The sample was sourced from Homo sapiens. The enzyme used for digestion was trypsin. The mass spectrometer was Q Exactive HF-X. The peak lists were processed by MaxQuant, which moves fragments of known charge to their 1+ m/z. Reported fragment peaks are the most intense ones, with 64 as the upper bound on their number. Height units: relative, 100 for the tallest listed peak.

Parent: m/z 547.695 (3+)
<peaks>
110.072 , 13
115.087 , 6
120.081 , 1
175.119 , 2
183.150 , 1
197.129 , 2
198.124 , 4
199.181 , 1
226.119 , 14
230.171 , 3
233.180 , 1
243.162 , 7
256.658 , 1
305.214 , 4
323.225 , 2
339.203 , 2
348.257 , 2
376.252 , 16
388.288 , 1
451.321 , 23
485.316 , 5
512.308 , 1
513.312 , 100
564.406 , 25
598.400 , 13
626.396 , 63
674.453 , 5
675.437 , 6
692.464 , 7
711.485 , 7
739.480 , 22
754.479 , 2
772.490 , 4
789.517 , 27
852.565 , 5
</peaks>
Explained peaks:
513.31,b2
626.40,b3
789.52,y4
564.41,y2
451.32,y1
739.48,b4
376.25,b1
226.12,internal PQ
110.07,H immonium
598.40,a3
711.49,a4
692.46,y3
675.44,y3-NH3
485.32,a2
674.45,y3-H2O
852.57,b5
772.49,y4-NH3
305.21,intact tag
198.12,internal PQ-CO
339.20,internal LPQ
348.26,a1
Rank 1: [TMTpro]-AHLLLPQLK[TMTpro], 99%
PTMs: a TMTpro tag on the N-terminus and a TMTpro tag on K9
Calculated monoisotopic mass: 1640.0634 Da
Share of listed intensity explained: 92%
Bonds covered: 8 of 8
Protein match: Receptor-type tyrosine-protein phosphatase mu (PTPRM, P28827)
Neutral mass: 1640.063 Da